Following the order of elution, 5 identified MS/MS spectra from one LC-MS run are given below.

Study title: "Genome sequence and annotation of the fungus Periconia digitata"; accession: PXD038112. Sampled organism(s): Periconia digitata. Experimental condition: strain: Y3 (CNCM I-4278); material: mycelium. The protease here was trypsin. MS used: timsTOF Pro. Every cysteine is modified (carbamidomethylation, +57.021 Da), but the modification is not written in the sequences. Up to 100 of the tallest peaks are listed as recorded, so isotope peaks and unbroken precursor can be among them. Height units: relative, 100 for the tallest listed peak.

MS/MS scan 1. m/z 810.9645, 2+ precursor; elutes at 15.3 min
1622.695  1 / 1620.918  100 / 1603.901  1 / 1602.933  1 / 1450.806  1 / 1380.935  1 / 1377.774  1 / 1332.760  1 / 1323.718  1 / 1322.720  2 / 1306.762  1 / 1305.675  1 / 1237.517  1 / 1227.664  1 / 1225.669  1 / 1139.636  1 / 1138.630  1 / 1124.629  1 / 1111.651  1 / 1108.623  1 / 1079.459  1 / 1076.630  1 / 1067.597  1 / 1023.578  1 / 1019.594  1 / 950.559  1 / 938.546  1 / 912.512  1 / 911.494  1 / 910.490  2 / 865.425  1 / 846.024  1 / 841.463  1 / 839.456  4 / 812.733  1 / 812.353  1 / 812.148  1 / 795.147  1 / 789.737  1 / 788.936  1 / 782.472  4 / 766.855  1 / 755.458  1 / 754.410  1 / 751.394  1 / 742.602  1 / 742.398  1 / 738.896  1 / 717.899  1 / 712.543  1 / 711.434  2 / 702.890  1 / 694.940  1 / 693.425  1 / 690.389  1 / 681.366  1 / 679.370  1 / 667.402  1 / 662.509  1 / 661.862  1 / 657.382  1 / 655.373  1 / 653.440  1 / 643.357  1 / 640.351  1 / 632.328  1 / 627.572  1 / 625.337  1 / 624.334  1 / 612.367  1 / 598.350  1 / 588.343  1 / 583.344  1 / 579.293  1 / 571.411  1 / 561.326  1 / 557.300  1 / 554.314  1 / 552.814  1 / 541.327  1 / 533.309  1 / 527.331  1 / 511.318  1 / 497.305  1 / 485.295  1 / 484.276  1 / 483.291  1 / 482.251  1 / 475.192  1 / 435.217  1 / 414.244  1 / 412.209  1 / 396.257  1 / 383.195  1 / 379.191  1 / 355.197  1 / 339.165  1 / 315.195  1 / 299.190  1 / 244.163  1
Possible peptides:
- LGKPTTLAPSTAPAAPK (highly likely)
Calculated mass: 1619.9247 Da
Matched intensity: 93%
Bond coverage: 14 of 16
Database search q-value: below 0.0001
Explained peaks:
m/z 244.163: y(2)
m/z 315.195: y(3)
m/z 396.257: b(4)
m/z 483.291: y(5)
m/z 497.305: b(5)
m/z 598.350: b(6)
m/z 655.373: y(7)
m/z 661.862: y(14)++
m/z 693.425: b(7)-H2O
m/z 711.434: b(7)
m/z 742.398: y(8)
m/z 754.410: y(16)++
m/z 782.472: b(8)
m/z 839.456: y(9)
m/z 910.490: y(10)
m/z 911.494: y(10) 13C
m/z 1023.578: y(11)
m/z 1067.597: b(11)
m/z 1124.629: y(12)
m/z 1138.630: b(12)
m/z 1139.636: b(12) 13C
m/z 1225.669: y(13)
m/z 1305.675: y(14)-NH3
m/z 1322.720: y(14)
m/z 1323.718: y(14) 13C
m/z 1377.774: b(15)
m/z 1450.806: y(15)
m/z 1620.918: prec

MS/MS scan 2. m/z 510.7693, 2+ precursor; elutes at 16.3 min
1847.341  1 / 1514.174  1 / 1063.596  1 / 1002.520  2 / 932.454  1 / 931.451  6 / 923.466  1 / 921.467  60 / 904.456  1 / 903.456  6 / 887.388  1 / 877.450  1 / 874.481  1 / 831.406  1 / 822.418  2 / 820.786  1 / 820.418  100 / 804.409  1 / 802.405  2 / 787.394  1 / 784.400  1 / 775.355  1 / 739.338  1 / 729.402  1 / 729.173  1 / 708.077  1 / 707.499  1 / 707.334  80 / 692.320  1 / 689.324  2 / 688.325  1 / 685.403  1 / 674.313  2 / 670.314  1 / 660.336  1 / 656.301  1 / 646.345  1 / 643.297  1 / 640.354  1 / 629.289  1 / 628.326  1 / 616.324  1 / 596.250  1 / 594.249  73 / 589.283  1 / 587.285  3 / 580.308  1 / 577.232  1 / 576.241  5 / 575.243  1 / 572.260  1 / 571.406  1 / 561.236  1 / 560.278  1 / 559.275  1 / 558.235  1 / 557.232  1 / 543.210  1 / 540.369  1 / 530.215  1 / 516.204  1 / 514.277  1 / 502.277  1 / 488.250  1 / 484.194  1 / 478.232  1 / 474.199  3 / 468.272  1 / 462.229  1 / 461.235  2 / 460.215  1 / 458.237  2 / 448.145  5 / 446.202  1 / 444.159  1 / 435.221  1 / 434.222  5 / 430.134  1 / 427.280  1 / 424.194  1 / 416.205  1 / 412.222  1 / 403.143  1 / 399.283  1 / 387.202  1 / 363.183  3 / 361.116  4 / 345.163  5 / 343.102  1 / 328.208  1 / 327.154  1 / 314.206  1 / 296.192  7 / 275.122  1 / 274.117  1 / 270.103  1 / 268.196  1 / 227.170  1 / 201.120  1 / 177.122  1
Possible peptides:
- VTLICAESK (almost certain)
Calculated mass: 1019.5321 Da
Matched intensity: 86%
Bond coverage: 7 of 8
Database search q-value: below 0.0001
Explained peaks:
m/z 201.120: b(2)
m/z 296.192: b(3)-H2O
m/z 314.206: b(3)
m/z 343.102: internal-CAE-H2O
m/z 345.163: y(6)-H2O++
m/z 361.116: internal-CAE
m/z 363.183: y(3)
m/z 387.202: internal-LIC
m/z 434.222: y(4)
m/z 435.221: y(4) 13C
m/z 448.145: internal-CAES
m/z 458.237: internal-LICA
m/z 461.235: y(8)++
m/z 474.199: internal-ICAE
m/z 488.250: internal-TLIC
m/z 576.241: y(5)-H2O
m/z 594.249: y(5)
m/z 689.324: y(6)-H2O
m/z 707.334: y(6)
m/z 787.394: b(7)
m/z 802.405: y(7)-H2O
m/z 820.418: y(7)
m/z 903.456: y(8)-H2O
m/z 904.456: y(8)-H2O 13C
m/z 921.467: y(8)

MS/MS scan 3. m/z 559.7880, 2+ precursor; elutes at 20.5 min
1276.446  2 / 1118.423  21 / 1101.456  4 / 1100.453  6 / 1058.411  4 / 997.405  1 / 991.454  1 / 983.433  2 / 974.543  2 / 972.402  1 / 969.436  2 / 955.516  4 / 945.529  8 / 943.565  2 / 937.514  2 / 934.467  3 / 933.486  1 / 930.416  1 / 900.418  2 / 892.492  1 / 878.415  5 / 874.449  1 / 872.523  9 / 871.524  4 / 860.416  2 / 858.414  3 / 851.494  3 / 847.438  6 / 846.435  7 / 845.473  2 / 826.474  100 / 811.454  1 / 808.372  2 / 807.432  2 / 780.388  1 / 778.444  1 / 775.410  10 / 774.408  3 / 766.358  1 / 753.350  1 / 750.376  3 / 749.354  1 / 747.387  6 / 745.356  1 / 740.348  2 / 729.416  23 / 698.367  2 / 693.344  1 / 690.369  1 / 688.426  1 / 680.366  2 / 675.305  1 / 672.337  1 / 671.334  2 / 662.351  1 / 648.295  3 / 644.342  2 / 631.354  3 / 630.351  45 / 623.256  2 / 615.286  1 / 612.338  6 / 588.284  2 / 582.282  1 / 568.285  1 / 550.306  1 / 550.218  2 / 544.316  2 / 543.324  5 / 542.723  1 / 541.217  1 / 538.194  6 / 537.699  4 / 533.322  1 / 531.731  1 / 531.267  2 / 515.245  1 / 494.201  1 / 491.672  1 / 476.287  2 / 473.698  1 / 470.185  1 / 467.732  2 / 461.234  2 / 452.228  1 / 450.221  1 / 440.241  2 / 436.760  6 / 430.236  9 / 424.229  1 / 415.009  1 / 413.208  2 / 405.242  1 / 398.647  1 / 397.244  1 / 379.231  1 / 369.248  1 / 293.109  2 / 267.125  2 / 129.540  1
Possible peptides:
- YEPVSLPASR (almost certain)
Calculated mass: 1117.5768 Da
Matched intensity: 48%
Bond coverage: 6 of 9
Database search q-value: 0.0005
Explained peaks:
m/z 293.109: b(2)
m/z 397.244: internal-PVSL
m/z 413.208: y(4)-NH3
m/z 430.236: y(4)
m/z 543.324: y(5)
m/z 612.338: y(6)-H2O
m/z 630.351: y(6)
m/z 631.354: y(6) 13C
m/z 671.334: b(6)-H2O
m/z 672.337: b(6)-H2O 13C
m/z 729.416: y(7)
m/z 826.474: y(8)
m/z 937.514: y(9)-H2O
m/z 955.516: y(9)

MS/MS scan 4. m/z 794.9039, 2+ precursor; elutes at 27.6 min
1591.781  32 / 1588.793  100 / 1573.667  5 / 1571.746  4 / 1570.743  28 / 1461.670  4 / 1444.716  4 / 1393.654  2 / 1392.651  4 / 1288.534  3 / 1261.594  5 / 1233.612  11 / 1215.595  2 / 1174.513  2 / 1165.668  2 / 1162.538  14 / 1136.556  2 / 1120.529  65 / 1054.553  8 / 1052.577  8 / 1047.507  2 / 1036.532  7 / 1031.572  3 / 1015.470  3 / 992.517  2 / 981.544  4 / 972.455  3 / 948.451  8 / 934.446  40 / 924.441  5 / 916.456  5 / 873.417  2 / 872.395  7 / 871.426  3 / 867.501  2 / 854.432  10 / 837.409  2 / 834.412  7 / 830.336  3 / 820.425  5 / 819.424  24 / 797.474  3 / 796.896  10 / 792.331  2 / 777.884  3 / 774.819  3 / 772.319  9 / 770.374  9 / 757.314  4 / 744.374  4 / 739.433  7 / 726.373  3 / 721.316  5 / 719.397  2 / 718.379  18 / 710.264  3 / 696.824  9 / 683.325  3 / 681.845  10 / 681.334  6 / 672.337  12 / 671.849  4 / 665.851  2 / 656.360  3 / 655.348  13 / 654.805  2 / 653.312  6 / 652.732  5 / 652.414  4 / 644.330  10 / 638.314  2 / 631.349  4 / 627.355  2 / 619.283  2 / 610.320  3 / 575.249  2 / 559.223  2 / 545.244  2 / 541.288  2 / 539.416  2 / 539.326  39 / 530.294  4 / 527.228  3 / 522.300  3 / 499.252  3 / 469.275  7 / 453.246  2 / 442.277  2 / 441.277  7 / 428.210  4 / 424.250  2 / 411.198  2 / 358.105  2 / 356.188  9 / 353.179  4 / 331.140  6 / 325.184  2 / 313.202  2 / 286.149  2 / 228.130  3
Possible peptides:
- GAVQIWDTSTNAAVR (almost certain)
Calculated mass: 1587.8005 Da
Matched intensity: 47%
Bond coverage: 8 of 14
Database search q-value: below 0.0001
Explained peaks:
m/z 228.130: b(3)
m/z 356.188: b(4)
m/z 441.277: a(5)
m/z 442.277: a(5) 13C
m/z 469.275: b(5)
m/z 530.294: y(5)
m/z 627.355: a(6)
m/z 631.349: y(6)
m/z 638.314: b(6)-NH3
m/z 655.348: b(6)
m/z 672.337: y(12)-H2O++
m/z 681.334: y(12)++
m/z 718.379: y(7)
m/z 770.374: b(7)
m/z 819.424: y(8)
m/z 820.425: y(8) 13C
m/z 871.426: b(8)
m/z 916.456: y(9)-H2O
m/z 934.446: y(9)
m/z 1120.529: y(10)
m/z 1215.595: y(11)-H2O
m/z 1233.612: y(11)
m/z 1588.793: prec

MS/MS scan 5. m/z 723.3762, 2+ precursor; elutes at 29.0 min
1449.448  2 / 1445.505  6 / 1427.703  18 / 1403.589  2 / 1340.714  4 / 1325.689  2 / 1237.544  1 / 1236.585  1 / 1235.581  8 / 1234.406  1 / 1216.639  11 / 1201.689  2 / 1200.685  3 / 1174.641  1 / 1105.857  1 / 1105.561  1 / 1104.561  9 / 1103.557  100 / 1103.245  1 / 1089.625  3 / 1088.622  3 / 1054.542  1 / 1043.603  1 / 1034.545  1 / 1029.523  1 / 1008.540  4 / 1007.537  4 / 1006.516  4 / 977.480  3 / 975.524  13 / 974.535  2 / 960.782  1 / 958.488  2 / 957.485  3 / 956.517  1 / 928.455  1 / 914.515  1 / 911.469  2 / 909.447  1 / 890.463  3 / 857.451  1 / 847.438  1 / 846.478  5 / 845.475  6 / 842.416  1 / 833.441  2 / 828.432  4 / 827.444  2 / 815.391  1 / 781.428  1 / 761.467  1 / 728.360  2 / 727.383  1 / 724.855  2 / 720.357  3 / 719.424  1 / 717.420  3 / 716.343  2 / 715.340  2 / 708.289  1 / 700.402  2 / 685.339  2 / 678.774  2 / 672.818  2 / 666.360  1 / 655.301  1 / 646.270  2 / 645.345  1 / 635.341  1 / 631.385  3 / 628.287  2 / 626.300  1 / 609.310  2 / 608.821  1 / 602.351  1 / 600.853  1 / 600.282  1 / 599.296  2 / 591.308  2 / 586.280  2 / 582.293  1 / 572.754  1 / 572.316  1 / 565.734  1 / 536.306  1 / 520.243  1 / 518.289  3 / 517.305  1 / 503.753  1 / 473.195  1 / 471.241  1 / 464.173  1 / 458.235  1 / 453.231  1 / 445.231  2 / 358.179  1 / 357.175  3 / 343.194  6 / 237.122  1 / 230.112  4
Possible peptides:
- TQLPPDYIELEK (highly likely)
Calculated mass: 1444.7450 Da
Matched intensity: 43%
Bond coverage: 6 of 11
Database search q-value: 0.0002
Explained peaks:
m/z 230.112: b(2)
m/z 343.194: b(3)
m/z 503.753: y(8)++
m/z 518.289: y(4)
m/z 586.280: internal-PPDYI
m/z 608.821: y(10)++
m/z 815.391: b(7)
m/z 909.447: y(7)
m/z 928.455: b(8)
m/z 1006.516: y(8)
m/z 1103.557: y(9)
m/z 1104.561: y(9) 13C
m/z 1105.561: y(9) 13C2
m/z 1216.639: y(10)
Probably mixed in: NELLEQSITLQR, charge 2, m/z 722.39; its peaks: b(3) 357.175, y(4) 517.305, b(5) 599.296, y(6) 717.420, y(7) 845.475, y(10) 1200.685